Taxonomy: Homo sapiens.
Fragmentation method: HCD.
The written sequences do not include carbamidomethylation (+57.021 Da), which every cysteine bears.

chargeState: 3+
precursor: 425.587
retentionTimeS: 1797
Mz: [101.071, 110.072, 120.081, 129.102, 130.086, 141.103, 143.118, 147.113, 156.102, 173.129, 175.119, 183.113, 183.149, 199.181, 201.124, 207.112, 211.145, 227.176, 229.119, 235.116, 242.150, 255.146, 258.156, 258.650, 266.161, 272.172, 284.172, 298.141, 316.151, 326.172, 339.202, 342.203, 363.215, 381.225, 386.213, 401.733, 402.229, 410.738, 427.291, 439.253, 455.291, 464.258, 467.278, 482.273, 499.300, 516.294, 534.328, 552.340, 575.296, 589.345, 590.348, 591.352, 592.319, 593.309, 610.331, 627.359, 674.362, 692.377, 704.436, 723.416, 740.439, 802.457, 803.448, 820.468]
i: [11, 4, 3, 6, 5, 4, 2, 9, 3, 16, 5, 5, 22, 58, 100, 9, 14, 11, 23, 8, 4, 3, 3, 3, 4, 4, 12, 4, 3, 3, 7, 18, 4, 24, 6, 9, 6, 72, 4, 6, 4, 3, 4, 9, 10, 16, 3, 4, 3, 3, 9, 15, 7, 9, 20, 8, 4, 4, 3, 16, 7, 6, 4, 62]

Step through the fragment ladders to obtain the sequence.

The uncharged mass of the precursor at m/z 425.587 (3+) is 1273.739 Da.

y series, C-terminal residue first, counted from water plus a proton (19.018):
y1 147.113: +128.095 = K
y2 284.172: +137.059 = H
y3 381.225: +97.053 = P
y4 482.273: +101.048 = T
y5 610.331: +128.058 = Q
y6 723.416: +113.085 = L/I
y7 820.468: +97.052 = P
Taking the last y ion from MH+ leaves 454.28 = residues left unassigned

b ions in order from the N-terminus, measured from a proton (1.007):
b2 227.176: +226.169 = a mass that would fit L/I + L/I
b3 342.203: +115.027 = D
b4 455.291: +113.088 = L/I
b5 552.340: +97.049 = P

That gives [gap 226.169]DLPLQTPHK; these steps do not settle the rest. L is written for L/I.

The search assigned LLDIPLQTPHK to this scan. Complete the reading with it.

226.169 Da is LL, whose residues add up to 226.168.
The whole peptide comes to 1273.739 Da, against 1273.739 measured.

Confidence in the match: almost certain, 99%
Peak identities: imm(Q) (101.071), imm(H) (110.072), y1-H2O (129.102), y1-NH3 (130.086), y1 (147.113), internal-IP-CO (183.149), a2 (199.181), internal-LD-CO (201.124), internal-IP (211.145), b2 (227.176), internal-LD (229.119), internal-LQ (242.150), y2-H2O (266.161), y2 (284.172), internal-DIP (326.172), internal-PLQ (339.202), b3 (342.203), y3-H2O (363.215), y3 (381.225), y7-H2O^2+ (401.733), y7-NH3^2+ (402.229), y7^2+ (410.738), a4 (427.291), internal-LDIP (439.253), b4 (455.291), y4-H2O (464.258), y8^2+ (467.278), y4 (482.273), b5-H2O (534.328), b5 (552.340), y5-H2O (592.319), y5-NH3 (593.309), y5 (610.331), internal-PLQTPH (674.362), y6 (723.416), y7-H2O (802.457), y7-NH3 (803.448), y7 (820.468)